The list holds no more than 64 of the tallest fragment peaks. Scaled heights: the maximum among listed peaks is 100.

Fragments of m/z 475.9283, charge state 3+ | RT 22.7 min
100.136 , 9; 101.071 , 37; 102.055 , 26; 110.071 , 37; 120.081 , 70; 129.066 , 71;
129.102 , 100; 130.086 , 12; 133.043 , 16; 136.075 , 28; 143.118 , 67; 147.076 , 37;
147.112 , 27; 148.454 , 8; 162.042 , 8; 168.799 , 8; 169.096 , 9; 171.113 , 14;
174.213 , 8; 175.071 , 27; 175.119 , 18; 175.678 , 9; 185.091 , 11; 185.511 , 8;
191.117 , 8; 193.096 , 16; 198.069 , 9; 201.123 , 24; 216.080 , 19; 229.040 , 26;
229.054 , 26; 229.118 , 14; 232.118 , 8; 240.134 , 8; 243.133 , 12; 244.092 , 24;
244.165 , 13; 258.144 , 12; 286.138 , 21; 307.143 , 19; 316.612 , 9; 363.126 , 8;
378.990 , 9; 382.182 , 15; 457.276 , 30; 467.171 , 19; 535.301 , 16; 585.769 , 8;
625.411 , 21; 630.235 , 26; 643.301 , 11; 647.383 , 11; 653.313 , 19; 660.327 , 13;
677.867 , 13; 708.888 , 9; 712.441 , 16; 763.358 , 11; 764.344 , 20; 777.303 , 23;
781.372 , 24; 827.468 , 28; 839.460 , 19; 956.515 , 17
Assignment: AGDLLEDSPKRPK (confidence 99%)
Chemical formula: C61H104N18O21
Monoisotopic mass: 1424.7623 Da
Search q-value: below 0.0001
Protein: Hepatoma-derived growth factor (HDGF, P51858)
Neutral mass: 1424.763 Da
Order not shown by the fragments: P9-R11
Marked peaks:
101.071: a2+
102.055: imm E
129.066: b2+
129.102: y1-H2O+
130.086: y1-NH3+
147.112: y1+
244.092: b3+
244.165: y2+
286.138: int. GDL
535.301: y9++
625.411: y5+
677.867: y12++
712.441: y6+
827.468: y7+
956.515: y8+

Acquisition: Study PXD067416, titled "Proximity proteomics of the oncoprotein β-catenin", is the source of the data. The analysed material came from Homo sapiens. Sample details: strain: HEK293T; material: cells, streptavidin pull-down of biotinylated proteins; treatment: biotin; dose: 500 µM biotin; time: 3 h biotin labelling; medium: DMEM with 10% fetal bovine serum. The digest was prepared with trypsin. Mass spectrometer: LTQ Orbitrap Velos. Fragmentation method: HCD.